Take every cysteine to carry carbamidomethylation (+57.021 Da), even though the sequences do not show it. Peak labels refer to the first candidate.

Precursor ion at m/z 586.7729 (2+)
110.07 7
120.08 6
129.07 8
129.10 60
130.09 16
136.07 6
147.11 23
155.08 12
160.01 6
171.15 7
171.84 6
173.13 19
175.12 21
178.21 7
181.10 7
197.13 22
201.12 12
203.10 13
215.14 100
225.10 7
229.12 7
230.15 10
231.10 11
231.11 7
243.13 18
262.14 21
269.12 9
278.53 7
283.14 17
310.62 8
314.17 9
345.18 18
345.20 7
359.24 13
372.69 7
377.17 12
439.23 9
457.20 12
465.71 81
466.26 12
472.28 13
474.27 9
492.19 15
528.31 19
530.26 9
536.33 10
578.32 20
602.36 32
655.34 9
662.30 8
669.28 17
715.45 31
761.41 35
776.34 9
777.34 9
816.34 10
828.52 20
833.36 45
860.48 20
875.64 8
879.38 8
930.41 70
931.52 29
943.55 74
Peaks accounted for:
147.11  y(1) +K
262.14  y(2) +D
377.17  y(3) +D
492.19  y(4) +D
662.30  y(6) +GI
776.34  y(7) +N
833.36  y(8) +G
930.41  y(9) +P
465.71  y(9)²⁺
243.13  b(2) +EI
129.10  y(1)-H2O
130.09  y(1)-NH3
816.34  y(8)-NH3
457.20  y(9)-NH3²⁺
215.14  a(2)
269.12  int. PGN
439.23  int. PGNGI
Candidate: EIPGNGIDDDK
ID confidence: secure
Mods: none | Formula: C48H77N13O21 | Calculated mass: 1171.5357 Da | Error: -3.8 ppm | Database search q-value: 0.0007 | From protein: Peptidase families S8 and S53, subtilisin, kexin, sedolisin (Fjoh_1190, A5FKP7) | Location: 112-122 | Taxon: Flavobacterium johnsoniae | Measured neutral mass: 1171.531 Da | Residues whose order the peaks leave open: E1-I2, G6-I7
Looks chimeric with: TKDIIKDALR [z=2] - y(1) 175.12, b(2) 230.15, b(3) 345.18, y(3) 359.24, y(4) 474.27, y(5) 602.36, y(6) 715.45, y(7) 828.52, y(8) 943.55

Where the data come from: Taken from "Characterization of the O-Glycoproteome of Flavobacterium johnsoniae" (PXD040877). The sample comes from Flavobacterium johnsoniae UW101. Conditions of this sample: strain: UW101; extract: SDS-PAGE gel bands, trypsin digest. For digestion, trypsin was used. Spectra from Orbitrap Fusion Lumos.